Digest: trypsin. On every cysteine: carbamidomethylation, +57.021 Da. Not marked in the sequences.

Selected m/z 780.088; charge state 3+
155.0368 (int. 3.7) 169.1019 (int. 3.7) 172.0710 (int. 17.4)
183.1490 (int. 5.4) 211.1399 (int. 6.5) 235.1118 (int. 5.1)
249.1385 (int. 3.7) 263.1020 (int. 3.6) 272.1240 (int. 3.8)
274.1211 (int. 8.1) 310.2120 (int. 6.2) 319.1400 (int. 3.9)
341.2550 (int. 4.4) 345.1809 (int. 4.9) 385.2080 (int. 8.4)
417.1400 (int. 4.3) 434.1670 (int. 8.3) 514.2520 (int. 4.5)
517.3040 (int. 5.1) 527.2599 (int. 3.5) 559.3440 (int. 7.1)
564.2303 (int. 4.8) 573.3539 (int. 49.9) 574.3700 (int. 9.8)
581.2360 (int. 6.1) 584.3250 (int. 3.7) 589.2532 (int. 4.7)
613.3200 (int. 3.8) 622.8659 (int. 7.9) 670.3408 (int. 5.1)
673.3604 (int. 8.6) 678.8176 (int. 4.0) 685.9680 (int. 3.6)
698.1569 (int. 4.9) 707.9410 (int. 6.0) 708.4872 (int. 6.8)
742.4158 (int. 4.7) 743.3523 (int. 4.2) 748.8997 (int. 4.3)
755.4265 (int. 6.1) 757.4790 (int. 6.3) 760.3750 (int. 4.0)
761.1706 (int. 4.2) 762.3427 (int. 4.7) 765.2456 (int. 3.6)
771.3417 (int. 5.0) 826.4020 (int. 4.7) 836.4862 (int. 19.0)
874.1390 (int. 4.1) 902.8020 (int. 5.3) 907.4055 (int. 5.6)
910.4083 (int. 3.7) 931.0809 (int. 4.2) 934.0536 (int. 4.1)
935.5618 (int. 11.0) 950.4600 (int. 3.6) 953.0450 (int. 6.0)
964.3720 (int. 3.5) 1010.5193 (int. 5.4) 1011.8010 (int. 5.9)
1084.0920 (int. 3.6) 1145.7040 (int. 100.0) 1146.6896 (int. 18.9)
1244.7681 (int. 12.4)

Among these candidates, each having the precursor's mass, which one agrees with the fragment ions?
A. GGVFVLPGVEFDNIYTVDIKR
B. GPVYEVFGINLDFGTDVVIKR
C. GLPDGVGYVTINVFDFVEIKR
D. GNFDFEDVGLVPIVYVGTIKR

Pick D, GNFDFEDVGLVPIVYVGTIKR.

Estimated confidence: high
What each peak is:
ion	m/z
y5	574.3700
y8	935.5618
y10	1145.7040
y10^2	573.3539
y11	1244.7681
y13^2	707.9410
y14^2	757.4790
y17^2	953.0450
y19^2	1084.0920
b2	172.0710
b3	319.1400
b4	434.1670
b5	581.2360
b4-17	417.1400
b9-17	964.3720
int(FD)	263.1020
int(DVG)	272.1240
int(LVP)	310.2120
int(DVGL)	385.2080